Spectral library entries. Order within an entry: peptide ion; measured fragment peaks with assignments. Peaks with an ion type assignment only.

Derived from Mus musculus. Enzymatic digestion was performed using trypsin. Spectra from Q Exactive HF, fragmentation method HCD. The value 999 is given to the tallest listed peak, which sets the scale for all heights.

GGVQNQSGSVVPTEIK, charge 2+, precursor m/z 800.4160
129.102	253	y1-H2O
130.086	124	y1-NH3
147.112	230	y1
186.124	75	a3
187.106	24	internal-SV
199.107	23	internal-PT
199.142	20	internal-VV
214.118	164	b3
228.133	90	internal-VQ
243.107	119	internal-QN
243.134	23	internal-EI
260.196	309	y2
310.137	112	internal-PTE-H2O
328.148	182	internal-PTE
342.173	27	b4
371.227	142	y3-H2O
389.238	226	y3
439.194	39	b5-NH3
441.231	106	internal-PTEI
456.218	40	b5
472.280	25	y4-H2O
567.248	97	b6-NH3
569.325	83	y5-H2O
587.337	999	y5
654.281	23	b7-NH3
686.404	195	y6
872.505	21	y8
929.523	154	y9
1016.560	248	y10
1127.584	31	y11-NH3
1144.621	37	y11
1258.646	115	y12
Estimated confidence: 0.99